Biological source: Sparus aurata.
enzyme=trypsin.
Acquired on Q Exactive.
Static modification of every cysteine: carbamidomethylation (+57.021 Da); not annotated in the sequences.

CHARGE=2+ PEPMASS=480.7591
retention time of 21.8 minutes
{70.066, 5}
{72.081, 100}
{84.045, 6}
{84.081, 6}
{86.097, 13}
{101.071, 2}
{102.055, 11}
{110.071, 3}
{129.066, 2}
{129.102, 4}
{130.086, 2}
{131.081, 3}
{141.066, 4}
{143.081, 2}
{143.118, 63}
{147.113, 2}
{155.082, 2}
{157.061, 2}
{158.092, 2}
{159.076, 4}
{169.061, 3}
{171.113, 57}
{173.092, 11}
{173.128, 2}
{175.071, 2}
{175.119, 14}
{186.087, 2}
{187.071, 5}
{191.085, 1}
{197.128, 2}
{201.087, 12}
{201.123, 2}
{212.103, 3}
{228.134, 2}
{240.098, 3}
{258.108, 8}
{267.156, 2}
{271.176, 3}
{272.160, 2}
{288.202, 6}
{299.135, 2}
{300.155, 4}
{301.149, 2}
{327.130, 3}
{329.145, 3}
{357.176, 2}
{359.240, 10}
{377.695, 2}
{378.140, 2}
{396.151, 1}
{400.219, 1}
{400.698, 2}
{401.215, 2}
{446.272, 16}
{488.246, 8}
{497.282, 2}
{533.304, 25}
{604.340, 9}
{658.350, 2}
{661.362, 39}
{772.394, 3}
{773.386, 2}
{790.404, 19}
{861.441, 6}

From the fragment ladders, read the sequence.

Neutral precursor mass: 959.504 Da, from m/z 480.7591 at charge 2+.

Reading the y ions from the C-terminus, with water plus a proton (19.018) as the start:
y1 175.119: +156.101 = R
y2 288.202: +113.083 = L/I
y3 359.240: +71.038 = A
y4 446.272: +87.032 = S
y5 533.304: +87.032 = S
y6 604.340: +71.036 = A
y7 661.362: +57.022 = G
y8 790.404: +129.042 = E
y9 861.441: +71.037 = A
Whole peptide (MH+) minus the last y ion: 99.07 = V

Starting from a proton (1.007), the b series reads from the N-terminus:
b2 171.113: +170.106 = possibly A + V, or G + L/I
b3 300.155: +129.042 = E
b4 357.176: +57.021 = G

The matched peptide reads VAEGASSALR and has a calculated mass of 959.504 Da. Telling L from I takes more than these masses.

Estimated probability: 99%
Peaks accounted for: 175.119 = y1, 288.202 = y2, 359.240 = y3, 446.272 = y4, 533.304 = y5, 267.156 = y5^2, 604.340 = y6, 661.362 = y7, 790.404 = y8, 861.441 = y9, 171.113 = b2, 300.155 = b3, 357.176 = b4, 158.092 = y1-NH3, 271.176 = y2-NH3, 772.394 = y8-H2O, 143.118 = a2, 272.160 = a3, 101.071 = int GA-CO, 129.066 = int GA, 131.081 = int AS-CO, 141.066 = int AS-H2O, 157.061 = int SS-H2O, 159.076 = int AS, 169.061 = int EG-H2O, 173.092 = int AE-CO, 175.071 = int SS, 187.071 = int EG, 201.087 = int AE, 240.098 = int AEG-H2O, 258.108 = int AEG, 329.145 = int AEGA, 72.081 = V immonium, 84.045 = E-H2O immonium, 86.097 = L/I immonium, 102.055 = E immonium